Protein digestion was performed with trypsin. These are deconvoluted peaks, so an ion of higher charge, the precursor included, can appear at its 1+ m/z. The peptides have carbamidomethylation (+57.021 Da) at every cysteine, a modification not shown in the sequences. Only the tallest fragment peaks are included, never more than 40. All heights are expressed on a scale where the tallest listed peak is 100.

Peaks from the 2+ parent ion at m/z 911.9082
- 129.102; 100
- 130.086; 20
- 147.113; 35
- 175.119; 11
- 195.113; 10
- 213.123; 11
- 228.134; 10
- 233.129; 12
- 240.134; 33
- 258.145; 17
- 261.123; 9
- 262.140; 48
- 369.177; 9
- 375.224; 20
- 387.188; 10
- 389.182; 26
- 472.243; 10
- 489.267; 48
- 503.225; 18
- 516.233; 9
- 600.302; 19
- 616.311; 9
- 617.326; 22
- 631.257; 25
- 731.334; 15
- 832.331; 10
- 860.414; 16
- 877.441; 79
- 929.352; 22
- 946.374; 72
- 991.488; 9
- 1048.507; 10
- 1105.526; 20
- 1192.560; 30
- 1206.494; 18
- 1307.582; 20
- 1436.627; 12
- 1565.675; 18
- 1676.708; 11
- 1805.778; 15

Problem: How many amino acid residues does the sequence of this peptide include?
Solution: It has 16 residues.

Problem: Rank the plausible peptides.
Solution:
1) KEEEDSGGNPYQNLDK | confident

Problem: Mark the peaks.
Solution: 129.10 y1-H2O | 130.09 y1-NH3 | 147.11 y1 | 228.13 int(NL) | 233.13 int(PY-CO) | 240.13 b2-H2O | 258.15 b2 | 261.12 int(PY) | 262.14 y2 | 369.18 b3-H2O | 375.22 y3 | 387.19 b3 | 389.18 int(PYQ) | 472.24 y4-NH3 | 489.27 y4 | 503.23 int(NPYQ) | 516.23 b4 | 600.30 y5-NH3 | 616.31 int(PYQNL) | 617.33 y5 | 631.26 b5 | 731.33 int(PYQNLD) | 832.33 b8 | 860.41 y7-NH3 | 877.44 y7 | 929.35 b9-NH3 | 946.37 b9 | 991.49 y8 | 1048.51 y9 | 1105.53 y10 | 1192.56 y11 | 1206.49 b11 | 1307.58 y12 | 1436.63 y13 | 1565.68 y14 | 1676.71 b15

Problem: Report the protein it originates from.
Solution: Coatomer subunit gamma (LOC118280356, A0A2H1WIN6, Spodoptera frugiperda), residues 8 to 23 (shared; other genes: 1).

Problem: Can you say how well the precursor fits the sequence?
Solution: The error is +0.1 ppm relative to the theoretical m/z of 911.9081.